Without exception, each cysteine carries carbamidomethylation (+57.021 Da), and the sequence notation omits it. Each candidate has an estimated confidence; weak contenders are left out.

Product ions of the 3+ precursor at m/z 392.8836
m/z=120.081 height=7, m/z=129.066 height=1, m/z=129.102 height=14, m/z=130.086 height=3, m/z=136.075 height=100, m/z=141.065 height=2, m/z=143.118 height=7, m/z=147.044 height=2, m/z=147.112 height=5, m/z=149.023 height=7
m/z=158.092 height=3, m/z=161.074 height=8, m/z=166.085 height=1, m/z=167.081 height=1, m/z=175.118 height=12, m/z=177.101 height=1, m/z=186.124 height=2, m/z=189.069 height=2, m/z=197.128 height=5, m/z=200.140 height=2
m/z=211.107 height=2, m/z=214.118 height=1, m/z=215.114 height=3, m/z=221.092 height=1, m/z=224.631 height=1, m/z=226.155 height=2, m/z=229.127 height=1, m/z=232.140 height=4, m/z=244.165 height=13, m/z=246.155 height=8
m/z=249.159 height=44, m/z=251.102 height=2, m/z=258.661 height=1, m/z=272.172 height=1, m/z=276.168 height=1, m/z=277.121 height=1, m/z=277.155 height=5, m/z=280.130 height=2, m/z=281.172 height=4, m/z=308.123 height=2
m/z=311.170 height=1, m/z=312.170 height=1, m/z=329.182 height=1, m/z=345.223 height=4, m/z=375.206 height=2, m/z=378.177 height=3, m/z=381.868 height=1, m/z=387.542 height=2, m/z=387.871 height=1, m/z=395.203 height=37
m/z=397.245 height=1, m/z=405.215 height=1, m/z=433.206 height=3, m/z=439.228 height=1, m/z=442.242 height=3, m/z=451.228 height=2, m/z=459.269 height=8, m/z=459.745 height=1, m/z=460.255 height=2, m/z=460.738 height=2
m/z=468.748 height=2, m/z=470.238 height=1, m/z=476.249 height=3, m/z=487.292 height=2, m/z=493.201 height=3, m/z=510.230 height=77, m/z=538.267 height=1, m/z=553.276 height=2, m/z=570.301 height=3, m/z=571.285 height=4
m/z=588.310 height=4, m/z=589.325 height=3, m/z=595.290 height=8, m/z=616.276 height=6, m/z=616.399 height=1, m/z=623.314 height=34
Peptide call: AKEFIENVAR (probable)
PTMs: none; Monoisotopic mass: 1175.6299 Da; Error: -0.8 ppm; Share of listed intensity explained: 14%; Precursor neutral mass: 1175.629 Da; Residues the ladder does not order: A1-K2
Annotated peaks:
175.118 y1
246.155 y2
459.269 y4
120.081 imm(F)
588.310 y5
345.223 y3
571.285 y5-NH3
158.092 y1-NH3
476.249 b4
570.301 y5-H2O
589.325 b5
442.242 y4-NH3
200.140 b2
329.182 b3
311.170 b3-H2O
229.127 y2-NH3

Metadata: Taxon: Dicentrarchus labrax. The sample: material: blood serum. Cleaved with trypsin. For these measurements the instrument was Orbitrap Exploris 480.